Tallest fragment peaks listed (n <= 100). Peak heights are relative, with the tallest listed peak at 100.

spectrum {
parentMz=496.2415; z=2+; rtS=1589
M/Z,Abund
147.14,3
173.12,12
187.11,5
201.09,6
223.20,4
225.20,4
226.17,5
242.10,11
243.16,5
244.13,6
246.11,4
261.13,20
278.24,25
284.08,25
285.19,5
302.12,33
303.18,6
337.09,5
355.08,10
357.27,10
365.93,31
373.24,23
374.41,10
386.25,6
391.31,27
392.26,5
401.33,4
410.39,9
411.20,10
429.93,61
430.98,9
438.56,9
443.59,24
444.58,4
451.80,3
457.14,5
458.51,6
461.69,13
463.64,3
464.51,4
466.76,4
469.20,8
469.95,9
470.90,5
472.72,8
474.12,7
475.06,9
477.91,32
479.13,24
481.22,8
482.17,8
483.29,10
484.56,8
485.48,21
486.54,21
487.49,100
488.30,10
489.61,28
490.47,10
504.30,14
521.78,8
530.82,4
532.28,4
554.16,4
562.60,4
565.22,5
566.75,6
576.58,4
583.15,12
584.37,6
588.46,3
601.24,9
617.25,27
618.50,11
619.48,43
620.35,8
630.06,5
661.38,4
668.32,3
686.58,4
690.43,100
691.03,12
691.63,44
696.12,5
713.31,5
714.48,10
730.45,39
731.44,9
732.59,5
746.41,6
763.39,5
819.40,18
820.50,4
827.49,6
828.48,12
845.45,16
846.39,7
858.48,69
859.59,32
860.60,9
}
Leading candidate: DGEADILMK, 99%
Elemental formula: C41H70N10O16S | Calculated monoisotopic mass: 990.4692 Da | Bonds covered: 7 of 8 | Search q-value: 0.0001 | Precursor neutral mass: 990.468 Da | Order not shown by the fragments: D1-G2
Ions assigned: 147.14 = y1, 278.24 = y2, 391.31 = y3, 504.30 = y4, 619.48 = y5, 690.43 = y6, 819.40 = y7, 410.39 = y7²⁺, 173.12 = b2, 302.12 = b3, 373.24 = b4, 601.24 = b6, 714.48 = b7, 845.45 = b8, 284.08 = b3-H2O, 827.49 = b8-H2O, 487.49 = parent-H2O²⁺, 392.26 = y3+i, 620.35 = y5+i, 820.50 = y7+i, 846.39 = b8+i

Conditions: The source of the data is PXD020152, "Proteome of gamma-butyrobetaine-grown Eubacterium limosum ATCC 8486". The sample was prepared from Eubacterium limosum. Sample conditions: strain: ATCC 8486; genome: CP019962.1; material: cells; treatment: gamma-butyrobetaine as growth substrate; dose: 50 mM; medium: defined anaerobic low salt medium. The protease used was trypsin. The spectra were recorded on Orbitrap Fusion. Low-resolution MS/MS; allow 0.5 m/z on fragment masses.